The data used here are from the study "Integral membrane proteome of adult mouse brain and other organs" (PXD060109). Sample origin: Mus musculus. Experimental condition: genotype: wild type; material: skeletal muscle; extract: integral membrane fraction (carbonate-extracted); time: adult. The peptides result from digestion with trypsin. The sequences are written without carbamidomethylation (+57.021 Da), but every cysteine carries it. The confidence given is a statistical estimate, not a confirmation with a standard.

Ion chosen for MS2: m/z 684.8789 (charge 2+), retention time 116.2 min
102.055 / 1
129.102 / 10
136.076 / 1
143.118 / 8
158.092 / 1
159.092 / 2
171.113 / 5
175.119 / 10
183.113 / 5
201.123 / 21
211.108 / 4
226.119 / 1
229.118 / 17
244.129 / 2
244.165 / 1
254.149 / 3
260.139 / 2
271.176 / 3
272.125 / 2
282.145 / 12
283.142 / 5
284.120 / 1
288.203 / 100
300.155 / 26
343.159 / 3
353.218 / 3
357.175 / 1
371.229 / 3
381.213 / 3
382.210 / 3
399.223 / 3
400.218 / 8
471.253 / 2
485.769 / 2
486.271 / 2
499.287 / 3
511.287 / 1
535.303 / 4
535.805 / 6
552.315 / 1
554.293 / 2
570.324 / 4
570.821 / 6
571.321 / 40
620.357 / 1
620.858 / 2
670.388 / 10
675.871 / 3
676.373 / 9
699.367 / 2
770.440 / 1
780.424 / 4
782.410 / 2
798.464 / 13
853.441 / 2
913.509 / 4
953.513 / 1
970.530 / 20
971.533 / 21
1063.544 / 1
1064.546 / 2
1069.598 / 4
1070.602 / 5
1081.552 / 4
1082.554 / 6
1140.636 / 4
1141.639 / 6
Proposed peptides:
1) EVAVGDKVPADIR - 0.50
2) EVAVGDKVPADLR - 0.50
The sequence fits with Ile and with Leu.
Matched peaks (top candidate): 175.119 [y(1) +R], 288.203 [y(2) +I], 571.321 [y(5) +PAD], 670.388 [y(6) +V], 913.509 [y(8) +DK], 970.530 [y(9) +G], 485.769 [y(9)(2+)], 1069.598 [y(10) +V], 535.303 [y(10)(2+)], 1140.636 [y(11) +A], 570.821 [y(11)(2+)], 620.357 [y(12)(2+) +V], 229.118 [b(2) +EV], 300.155 [b(3) +A], 399.223 [b(4) +V], 699.367 [b(7) +GDK], 1081.552 [b(11)], 158.092 [y(1)-17], 271.176 [y(2)-17], 554.293 [y(5)-17], 211.108 [b(2)-18], 282.145 [b(3)-18], 381.213 [b(4)-18], 780.424 [b(8)-18], 1063.544 [b(11)-18], 102.055 [a(1)], 201.123 [a(2)], 371.229 [a(4)], 675.871 [precursor-18(2+)], 143.118 [int(VA-28)], 171.113 [int(VA)], 244.129 [int(DK)], 272.125 [int(VGD)], 343.159 [int(AVGD)], 400.218 [int(VGDK)], 486.271 [y(9)(2+) iso1], 971.533 [y(9) iso1], 1064.546 [b(11)-18 iso1], 1070.602 [y(10) iso1]